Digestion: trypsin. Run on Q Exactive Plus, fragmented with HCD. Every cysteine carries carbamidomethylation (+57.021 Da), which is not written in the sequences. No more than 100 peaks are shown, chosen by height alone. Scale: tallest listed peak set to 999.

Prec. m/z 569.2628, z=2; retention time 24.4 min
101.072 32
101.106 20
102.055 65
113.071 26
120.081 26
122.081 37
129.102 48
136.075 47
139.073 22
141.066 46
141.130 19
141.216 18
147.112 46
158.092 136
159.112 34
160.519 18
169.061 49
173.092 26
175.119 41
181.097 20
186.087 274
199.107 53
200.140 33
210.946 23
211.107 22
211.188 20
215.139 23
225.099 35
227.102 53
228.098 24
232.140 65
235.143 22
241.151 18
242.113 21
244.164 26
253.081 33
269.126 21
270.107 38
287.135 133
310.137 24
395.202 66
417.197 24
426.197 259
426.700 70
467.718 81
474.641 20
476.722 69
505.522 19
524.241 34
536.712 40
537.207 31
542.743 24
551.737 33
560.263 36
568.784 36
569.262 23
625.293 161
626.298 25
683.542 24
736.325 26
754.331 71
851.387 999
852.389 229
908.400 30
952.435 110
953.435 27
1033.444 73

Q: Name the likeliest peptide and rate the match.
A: NATPETEYGR (confidence 0.99)

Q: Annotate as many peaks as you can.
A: E immonium at 102.055; Y immonium at 136.075; a2 at 158.092; b2-NH3 at 169.061; int(AT) at 173.092; y1 at 175.119; int(TP-H2O) at 181.097; b2 at 186.087; int(TP) at 199.107; int(PE) at 227.102; y2 at 232.140; b3-H2O at 269.126; b3-NH3 at 270.107; b3 at 287.135; y3 at 395.202; y7-H2O 2+ at 417.197; y7 2+ at 426.197; y7 2+ M+1 at 426.700; y8-H2O 2+ at 467.718; y8 2+ at 476.722; y4 at 524.241; precursor 2+ at 569.262; y5 at 625.293; y5 M+1 at 626.298; y6-H2O at 736.325; y6 at 754.331; y7 at 851.387; y7 M+1 at 852.389; y8 at 952.435; y8 M+1 at 953.435

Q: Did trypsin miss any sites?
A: The peptide contains none.

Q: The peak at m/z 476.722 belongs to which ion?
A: m/z 476.722 is y8 2+: the last 8 residues (TPETEYGR), charge 2+.